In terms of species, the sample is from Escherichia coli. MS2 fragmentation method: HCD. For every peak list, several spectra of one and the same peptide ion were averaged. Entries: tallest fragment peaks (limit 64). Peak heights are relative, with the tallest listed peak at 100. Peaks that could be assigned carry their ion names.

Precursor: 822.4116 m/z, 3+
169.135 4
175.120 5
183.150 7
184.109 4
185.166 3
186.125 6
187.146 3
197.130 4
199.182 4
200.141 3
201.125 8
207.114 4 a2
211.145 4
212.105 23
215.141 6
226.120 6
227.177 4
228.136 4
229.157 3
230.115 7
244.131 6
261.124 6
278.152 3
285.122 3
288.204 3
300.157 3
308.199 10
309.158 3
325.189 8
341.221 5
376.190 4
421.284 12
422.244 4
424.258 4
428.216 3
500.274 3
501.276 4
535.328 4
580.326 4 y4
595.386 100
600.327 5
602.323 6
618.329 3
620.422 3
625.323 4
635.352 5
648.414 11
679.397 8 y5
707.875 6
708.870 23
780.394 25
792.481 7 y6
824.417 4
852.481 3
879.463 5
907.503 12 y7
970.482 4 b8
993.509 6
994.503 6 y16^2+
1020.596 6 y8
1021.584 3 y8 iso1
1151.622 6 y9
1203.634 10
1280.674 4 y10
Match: YADKMFTLSQEMLDIVNYRK 0.90